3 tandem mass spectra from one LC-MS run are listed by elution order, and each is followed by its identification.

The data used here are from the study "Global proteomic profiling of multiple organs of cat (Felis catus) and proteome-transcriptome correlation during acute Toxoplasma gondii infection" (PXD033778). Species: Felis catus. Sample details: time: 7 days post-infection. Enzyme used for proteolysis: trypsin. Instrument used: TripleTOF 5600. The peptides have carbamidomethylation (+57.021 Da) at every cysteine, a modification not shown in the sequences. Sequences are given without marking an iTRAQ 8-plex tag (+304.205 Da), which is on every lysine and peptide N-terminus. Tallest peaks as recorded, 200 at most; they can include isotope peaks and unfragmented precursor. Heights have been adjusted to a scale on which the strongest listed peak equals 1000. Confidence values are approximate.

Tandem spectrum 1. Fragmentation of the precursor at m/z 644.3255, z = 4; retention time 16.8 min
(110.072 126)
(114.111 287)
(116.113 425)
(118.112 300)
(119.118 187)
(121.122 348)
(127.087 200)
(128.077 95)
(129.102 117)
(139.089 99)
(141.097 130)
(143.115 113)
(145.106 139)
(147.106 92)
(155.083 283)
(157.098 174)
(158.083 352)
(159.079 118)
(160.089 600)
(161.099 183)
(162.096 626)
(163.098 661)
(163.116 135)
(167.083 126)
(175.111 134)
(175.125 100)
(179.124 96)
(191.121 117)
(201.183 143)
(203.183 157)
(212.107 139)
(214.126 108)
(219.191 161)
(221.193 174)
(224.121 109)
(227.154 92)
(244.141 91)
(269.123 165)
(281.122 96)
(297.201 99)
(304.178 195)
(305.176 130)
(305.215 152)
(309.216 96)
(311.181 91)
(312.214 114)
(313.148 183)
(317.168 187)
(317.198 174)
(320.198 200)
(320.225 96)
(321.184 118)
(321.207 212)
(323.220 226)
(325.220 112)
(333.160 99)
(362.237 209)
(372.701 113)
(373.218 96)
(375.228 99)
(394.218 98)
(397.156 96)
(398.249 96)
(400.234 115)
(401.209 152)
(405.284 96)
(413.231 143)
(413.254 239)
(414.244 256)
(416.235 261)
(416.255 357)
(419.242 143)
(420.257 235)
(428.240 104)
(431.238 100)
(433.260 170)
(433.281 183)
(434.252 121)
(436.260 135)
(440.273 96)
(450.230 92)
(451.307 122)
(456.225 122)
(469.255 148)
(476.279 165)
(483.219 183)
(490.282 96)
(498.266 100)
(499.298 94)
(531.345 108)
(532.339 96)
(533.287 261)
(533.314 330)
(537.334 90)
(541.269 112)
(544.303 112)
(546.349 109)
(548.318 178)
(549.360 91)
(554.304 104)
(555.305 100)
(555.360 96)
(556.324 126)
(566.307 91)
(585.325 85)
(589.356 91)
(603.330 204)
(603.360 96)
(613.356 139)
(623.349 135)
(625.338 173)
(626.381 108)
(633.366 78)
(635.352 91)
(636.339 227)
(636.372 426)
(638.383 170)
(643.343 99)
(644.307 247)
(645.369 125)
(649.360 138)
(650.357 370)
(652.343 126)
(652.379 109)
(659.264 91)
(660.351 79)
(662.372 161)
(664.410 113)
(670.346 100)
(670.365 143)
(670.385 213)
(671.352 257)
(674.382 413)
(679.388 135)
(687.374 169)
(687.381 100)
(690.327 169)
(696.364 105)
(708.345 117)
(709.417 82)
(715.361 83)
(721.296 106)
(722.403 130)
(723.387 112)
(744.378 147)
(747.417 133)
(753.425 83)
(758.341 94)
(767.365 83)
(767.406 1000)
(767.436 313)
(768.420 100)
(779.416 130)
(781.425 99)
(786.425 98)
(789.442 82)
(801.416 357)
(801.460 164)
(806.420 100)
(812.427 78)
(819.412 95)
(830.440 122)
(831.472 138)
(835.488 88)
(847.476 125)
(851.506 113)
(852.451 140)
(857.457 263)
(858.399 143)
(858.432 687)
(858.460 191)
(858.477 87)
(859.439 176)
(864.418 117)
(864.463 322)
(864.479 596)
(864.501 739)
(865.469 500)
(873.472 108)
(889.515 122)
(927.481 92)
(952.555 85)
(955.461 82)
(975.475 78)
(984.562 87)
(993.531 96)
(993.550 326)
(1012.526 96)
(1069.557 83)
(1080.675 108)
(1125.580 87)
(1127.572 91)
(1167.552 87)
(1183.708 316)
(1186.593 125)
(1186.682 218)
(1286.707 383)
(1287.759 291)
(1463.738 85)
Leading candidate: GGGGPGGGGPGGGSAGGPSQPPGGGGPGIR - fairly high, 90%
PTMs: only the fixed ones; Formula: C99[13C]7H168N37[15N]O37; Protein match: K Homology domain-containing protein (KHSRP, A0ABI8ASL3)
Peak assignments:
tag reporter	114.111
tag reporter	116.113
tag reporter	118.112
tag reporter	119.118
tag reporter	121.122
whole tag	305.215
b1	362.237
b3	476.279
y5	499.298
y6	556.324
y8	670.365
b6	687.374
y18-H2O++	744.378
y9	767.406
b8	801.416
a9	830.440
b9	858.432
b9 13C	859.439
y10	864.463
b11	1012.526

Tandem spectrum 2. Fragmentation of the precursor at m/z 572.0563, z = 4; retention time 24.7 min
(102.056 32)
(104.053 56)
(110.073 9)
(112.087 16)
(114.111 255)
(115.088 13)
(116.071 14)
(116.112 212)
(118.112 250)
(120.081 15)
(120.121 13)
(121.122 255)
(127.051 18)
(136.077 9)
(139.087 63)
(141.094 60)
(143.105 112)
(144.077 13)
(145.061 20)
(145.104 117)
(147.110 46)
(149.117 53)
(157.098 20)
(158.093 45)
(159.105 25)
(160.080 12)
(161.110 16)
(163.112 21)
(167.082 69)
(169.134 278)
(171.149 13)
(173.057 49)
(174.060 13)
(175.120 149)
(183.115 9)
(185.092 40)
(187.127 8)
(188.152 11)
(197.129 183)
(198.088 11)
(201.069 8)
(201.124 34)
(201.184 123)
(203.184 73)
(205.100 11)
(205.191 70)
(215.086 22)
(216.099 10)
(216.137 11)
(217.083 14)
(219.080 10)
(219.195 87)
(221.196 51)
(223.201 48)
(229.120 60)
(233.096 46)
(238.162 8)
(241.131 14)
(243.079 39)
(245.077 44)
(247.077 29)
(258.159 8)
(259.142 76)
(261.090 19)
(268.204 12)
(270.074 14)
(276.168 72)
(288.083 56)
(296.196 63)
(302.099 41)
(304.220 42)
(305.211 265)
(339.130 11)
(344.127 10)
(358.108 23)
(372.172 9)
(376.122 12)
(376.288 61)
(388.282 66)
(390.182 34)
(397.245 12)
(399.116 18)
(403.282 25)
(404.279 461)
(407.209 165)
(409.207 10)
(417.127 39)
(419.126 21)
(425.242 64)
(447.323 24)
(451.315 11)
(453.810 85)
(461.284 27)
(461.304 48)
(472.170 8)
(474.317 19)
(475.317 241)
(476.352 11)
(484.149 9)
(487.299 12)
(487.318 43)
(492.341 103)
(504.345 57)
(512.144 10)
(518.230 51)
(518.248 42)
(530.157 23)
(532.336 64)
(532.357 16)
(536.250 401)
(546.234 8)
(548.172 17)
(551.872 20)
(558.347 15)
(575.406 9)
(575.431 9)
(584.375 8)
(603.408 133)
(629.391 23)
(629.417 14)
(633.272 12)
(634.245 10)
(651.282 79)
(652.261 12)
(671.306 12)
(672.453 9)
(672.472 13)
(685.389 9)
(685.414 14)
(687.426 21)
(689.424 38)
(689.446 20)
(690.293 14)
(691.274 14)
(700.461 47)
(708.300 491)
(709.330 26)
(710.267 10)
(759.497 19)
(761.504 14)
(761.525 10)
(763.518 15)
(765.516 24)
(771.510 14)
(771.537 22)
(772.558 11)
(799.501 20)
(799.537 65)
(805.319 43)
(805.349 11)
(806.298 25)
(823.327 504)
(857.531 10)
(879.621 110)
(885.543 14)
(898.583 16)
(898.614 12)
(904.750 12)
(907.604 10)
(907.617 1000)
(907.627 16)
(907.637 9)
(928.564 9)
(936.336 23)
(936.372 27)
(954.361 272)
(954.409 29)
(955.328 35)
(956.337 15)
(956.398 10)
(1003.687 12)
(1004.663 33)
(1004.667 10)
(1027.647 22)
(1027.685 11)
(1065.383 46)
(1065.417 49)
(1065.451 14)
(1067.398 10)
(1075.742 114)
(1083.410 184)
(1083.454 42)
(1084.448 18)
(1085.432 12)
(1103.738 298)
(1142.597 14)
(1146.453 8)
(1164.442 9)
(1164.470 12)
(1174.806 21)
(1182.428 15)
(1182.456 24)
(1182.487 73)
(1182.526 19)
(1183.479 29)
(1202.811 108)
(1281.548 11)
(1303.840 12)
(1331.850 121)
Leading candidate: VAKPVVEMDGDEMTR - high, 99%
PTMs: only the fixed ones; Formula: C83[13C]14H165N25[15N]2O31S2; Protein match: Isocitrate dehydrogenase [NADP] (IDH2, A0ABI7YM89)
Peak assignments:
immonium E	102.056
immonium M	104.053
immonium R-NH3	112.087
tag reporter	114.111
tag reporter	116.112
tag reporter	118.112
tag reporter	120.121
tag reporter	121.122
internal DG-CO	145.061
y1-NH3	158.093
internal PV-CO	169.134
internal DG	173.057
internal DG 13C	174.060
y1	175.120
internal PV	197.129
internal VE-CO	201.124
internal MT-CO	205.100
internal MT-H2O	215.086
internal DE-CO	217.083
internal MD-CO	219.080
internal VE	229.120
internal MT	233.096
internal EM-H2O	243.079
internal DE	245.077
internal MD	247.077
y2-H2O	258.159
y2-NH3	259.142
internal EM	261.090
y2	276.168
internal DGD	288.083
internal PVV	296.196
internal GDE	302.099
whole tag	305.211
a1	376.288
y3-NH3	390.182
b1	404.279
y3	407.209
internal DGDE	417.127
internal MDGD	419.126
internal PVVE	425.242
a2	447.323
b2	475.317
internal AK-CO	476.352
internal AK	504.345
y4-H2O	518.230
y4	536.250
y5-H2O	633.272
y5-NH3	634.245
y5	651.282
internal PVVEMD	671.306
y6-H2O	690.293
y6-NH3	691.274
y6	708.300
y7-H2O	805.319
y7-NH3	806.298
y7	823.327
a3	879.621
b3	907.617
y8-H2O	936.372
y8	954.361
b4	1004.663
y9-H2O	1065.383
a5	1075.742
y9	1083.410
b5	1103.738
y10-H2O	1164.470
y10	1182.487
b6	1202.811
y11	1281.548
b7	1331.850

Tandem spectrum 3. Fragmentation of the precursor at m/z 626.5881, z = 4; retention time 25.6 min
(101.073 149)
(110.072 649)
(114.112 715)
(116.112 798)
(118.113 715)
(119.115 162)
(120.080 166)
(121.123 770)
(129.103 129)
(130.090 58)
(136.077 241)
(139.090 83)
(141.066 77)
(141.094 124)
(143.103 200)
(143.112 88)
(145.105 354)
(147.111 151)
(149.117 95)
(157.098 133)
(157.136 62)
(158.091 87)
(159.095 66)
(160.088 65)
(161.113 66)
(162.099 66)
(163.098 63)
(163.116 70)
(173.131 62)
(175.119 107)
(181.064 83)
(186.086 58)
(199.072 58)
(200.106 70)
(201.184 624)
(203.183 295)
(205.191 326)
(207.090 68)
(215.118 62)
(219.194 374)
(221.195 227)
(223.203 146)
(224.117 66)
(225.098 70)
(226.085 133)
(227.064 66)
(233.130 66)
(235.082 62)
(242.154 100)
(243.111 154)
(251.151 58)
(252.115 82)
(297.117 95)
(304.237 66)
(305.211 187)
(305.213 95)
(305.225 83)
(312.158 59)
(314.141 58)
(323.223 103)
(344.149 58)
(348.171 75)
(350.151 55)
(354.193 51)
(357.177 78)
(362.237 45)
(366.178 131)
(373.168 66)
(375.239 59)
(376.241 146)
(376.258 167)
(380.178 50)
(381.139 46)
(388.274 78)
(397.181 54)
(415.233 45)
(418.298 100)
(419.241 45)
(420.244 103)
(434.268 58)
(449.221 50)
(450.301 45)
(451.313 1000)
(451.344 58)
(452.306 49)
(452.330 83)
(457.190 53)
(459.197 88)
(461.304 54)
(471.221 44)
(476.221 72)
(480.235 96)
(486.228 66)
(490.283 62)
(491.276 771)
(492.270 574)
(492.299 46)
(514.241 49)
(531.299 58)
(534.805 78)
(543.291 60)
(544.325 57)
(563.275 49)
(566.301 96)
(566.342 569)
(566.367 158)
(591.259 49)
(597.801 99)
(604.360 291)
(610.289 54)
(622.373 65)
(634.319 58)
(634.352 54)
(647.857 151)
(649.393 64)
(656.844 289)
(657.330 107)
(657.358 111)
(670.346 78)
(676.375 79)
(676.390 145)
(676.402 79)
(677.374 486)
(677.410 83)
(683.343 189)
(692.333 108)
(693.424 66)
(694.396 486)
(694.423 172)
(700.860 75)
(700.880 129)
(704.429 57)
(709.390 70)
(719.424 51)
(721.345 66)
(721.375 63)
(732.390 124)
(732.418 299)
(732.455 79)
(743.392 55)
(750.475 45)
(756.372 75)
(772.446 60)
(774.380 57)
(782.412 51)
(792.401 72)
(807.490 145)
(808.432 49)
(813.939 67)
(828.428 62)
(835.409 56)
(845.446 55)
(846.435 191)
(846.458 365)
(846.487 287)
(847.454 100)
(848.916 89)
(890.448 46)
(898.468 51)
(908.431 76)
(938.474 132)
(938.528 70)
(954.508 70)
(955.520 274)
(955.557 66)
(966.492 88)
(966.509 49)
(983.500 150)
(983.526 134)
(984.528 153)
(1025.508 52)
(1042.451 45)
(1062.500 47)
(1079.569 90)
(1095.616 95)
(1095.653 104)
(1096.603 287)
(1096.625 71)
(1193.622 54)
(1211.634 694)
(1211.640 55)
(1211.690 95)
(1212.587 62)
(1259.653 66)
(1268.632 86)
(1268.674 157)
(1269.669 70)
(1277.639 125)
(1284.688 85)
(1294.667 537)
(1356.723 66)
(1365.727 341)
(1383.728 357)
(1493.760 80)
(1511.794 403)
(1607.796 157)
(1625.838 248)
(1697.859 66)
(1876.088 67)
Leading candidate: ADLQNHLDTAQNALQDK - high, 99%
PTMs: only the fixed ones; Formula: C92[13C]14H175N31[15N]2O36; Protein match: Early endosome antigen 1 (EEA1, A0ABI7XHW7)
Peak assignments:
immonium H	110.072
tag reporter	114.112
tag reporter	116.112
tag reporter	118.113
tag reporter	119.115
tag reporter	121.123
internal NA-CO	158.091
internal NA	186.086
internal QN	243.111
internal HL	251.151
whole tag	305.213
internal DLQ	357.177
internal HLD	366.178
y1	451.313
internal DLQN	471.221
b2	491.276
b6++	492.270
y2	566.342
b8-NH3++	597.801
b3	604.360
b9++	656.844
y3-H2O	676.390
y3-NH3	677.374
b10-H2O++	683.343
y3	694.396
b4	732.418
y4	807.490
b5	846.458
b5 13C	847.454
b13++	848.916
a6	955.520
b6-NH3	966.492
b6	983.526
b6 13C	984.528
b7-NH3	1079.569
b7	1096.603
b8-H2O	1193.622
b8	1211.634
b9-H2O	1294.667
b10-H2O	1365.727
b10	1383.728
b11-H2O	1493.760
b11	1511.794
b12-H2O	1607.796
b12	1625.838